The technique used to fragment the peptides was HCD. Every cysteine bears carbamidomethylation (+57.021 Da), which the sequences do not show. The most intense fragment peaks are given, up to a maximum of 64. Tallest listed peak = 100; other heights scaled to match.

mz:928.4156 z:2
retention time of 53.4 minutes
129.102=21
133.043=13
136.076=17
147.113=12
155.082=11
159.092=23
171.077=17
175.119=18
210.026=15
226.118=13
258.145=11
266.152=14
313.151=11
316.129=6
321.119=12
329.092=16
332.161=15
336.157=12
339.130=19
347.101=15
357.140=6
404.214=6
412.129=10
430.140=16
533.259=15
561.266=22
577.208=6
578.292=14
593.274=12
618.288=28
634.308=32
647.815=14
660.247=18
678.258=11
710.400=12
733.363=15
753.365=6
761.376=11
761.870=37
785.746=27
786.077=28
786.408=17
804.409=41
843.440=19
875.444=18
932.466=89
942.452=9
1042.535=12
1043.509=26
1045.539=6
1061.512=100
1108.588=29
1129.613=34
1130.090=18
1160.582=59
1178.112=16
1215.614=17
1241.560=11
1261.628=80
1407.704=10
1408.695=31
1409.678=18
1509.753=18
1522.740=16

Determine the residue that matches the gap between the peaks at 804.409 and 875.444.
Spacing 71.035 -> alanine (A), residue mass 71.037.

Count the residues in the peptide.
The peptide has 17 residues.

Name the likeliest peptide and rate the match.
EGCTFTVEGAGLTEEQK - 90%

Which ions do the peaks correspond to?
129.10 (y1-H2O), 133.04 (C(cam) immonium), 147.11 (y1), 258.15 (y2-NH3), 329.09 (b3-H2O), 347.10 (b3), 404.21 (y3), 430.14 (b4-H2O), 533.26 (y4), 577.21 (b5-H2O), 634.31 (y5), 678.26 (b6-H2O), 786.41 (y7-H2O), 804.41 (y7), 875.44 (y8), 932.47 (y9), 1043.51 (y10-H2O), 1061.51 (y10), 1160.58 (y11), 1261.63 (y12), 1408.70 (y13), 1509.75 (y14)

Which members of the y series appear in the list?
y1, y3, y4, y5, y7, y8, y9, y10, y11, y12, y13 and y14.

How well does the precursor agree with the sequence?
Theoretical m/z 928.4226; mass error -7.5 ppm.

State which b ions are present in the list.
b3.